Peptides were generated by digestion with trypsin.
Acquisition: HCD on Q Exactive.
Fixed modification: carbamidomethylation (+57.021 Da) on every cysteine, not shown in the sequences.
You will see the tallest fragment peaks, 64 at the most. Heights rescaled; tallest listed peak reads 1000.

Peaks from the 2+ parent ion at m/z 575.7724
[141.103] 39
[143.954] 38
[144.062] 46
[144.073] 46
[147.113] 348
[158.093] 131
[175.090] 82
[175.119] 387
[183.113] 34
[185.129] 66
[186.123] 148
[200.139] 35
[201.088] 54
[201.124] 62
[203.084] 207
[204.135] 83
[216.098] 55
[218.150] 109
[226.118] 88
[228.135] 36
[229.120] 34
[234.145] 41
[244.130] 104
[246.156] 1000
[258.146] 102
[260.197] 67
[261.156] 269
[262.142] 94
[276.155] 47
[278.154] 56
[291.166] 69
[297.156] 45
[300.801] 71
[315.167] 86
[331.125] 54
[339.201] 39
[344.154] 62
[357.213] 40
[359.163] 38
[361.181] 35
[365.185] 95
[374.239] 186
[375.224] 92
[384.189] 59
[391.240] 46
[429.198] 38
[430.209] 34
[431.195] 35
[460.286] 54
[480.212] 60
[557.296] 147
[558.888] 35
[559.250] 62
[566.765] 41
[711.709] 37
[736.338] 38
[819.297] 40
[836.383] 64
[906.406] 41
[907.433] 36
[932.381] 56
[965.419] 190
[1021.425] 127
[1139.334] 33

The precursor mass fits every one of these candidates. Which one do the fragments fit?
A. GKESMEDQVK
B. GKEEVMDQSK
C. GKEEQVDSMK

C

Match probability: 0.99
Peak annotations: y1+ = 147.113 | b2+ = 186.123 | y2+ = 278.154 | b3-H2O+ = 297.156 | b3+ = 315.167 | y3+ = 365.185 | y4+ = 480.212 | prec-H2O++ = 566.765 | y7+ = 836.383 | y8+ = 965.419